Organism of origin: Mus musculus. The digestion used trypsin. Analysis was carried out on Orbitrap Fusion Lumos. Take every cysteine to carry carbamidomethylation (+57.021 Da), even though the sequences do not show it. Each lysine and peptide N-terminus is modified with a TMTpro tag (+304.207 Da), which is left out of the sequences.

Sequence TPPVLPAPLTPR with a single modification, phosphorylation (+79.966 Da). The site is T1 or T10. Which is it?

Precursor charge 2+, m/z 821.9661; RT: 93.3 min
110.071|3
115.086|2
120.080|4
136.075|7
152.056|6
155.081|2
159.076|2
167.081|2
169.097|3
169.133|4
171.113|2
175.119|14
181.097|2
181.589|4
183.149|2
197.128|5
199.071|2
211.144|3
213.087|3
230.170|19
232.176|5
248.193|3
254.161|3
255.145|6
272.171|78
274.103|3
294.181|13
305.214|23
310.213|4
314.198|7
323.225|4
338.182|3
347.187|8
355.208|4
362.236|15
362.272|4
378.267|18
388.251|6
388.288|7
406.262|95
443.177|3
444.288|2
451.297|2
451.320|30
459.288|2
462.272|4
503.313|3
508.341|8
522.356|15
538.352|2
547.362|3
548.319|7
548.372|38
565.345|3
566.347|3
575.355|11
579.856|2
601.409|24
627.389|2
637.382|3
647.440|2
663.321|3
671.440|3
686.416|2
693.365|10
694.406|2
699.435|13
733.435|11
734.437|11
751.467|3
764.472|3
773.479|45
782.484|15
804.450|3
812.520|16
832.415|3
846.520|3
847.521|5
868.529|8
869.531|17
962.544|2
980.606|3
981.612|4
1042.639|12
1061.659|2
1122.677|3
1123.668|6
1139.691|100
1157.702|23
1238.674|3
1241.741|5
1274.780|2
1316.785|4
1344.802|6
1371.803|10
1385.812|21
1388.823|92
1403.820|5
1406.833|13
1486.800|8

T10 carries the modification: TPPVLPAPLT(ph)PR. T10 fits b(1) at 406.262, b(4) at 699.435 and b(5) at 812.520; the alternative, T1, fails to.

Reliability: secure
Explained peaks:
175.119,y(1)
254.161,y(2)-H2O
255.145,y(2)-NH3
272.171,y(2)
294.181,internal PPV
305.214,cleaved tag
310.213,internal PVL
355.208,y(3)-H3PO4
378.267,a(1)
406.262,b(1)
503.313,b(2)
565.345,y(5)-H3PO4
575.355,internal PPVLPA
663.321,y(5)
671.440,a(4)
699.435,b(4)
733.435,y(7)-H3PO4
812.520,b(5)
846.520,y(8)-H3PO4
980.606,b(7)
1042.639,y(10)-H3PO4
1139.691,y(11)-H3PO4